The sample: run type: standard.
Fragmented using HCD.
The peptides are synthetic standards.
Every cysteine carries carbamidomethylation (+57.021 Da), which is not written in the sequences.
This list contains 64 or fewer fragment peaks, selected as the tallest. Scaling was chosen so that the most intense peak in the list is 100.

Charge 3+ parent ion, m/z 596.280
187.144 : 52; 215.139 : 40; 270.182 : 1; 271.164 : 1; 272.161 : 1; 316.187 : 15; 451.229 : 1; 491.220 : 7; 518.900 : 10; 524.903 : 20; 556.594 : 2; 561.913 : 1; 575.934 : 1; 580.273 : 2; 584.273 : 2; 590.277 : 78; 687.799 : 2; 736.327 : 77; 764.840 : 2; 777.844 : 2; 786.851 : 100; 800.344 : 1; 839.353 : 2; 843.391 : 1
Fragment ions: 451.229 is y3+ +FER | 580.273 is y4+ +E | 839.353 is y7+ +GSD | 687.799 is y11++ | 736.327 is y12++ +P | 491.220 is y12+++ | 786.851 is y13++ +T | 524.903 is y13+++ | 843.391 is y14++ +L | 215.139 is b2+ +TL | 316.187 is b3+ +T | 777.844 is y13-H2O++ | 187.144 is a2+ | 590.277 is precursor-H2O+++
Best hit: TLTPERSYGSDEFER (confidence 99%)
Matched intensity: 95% | Neutral mass: 1785.818 Da | Order not shown by the fragments: E5-Y8, G9-D11, F13-R15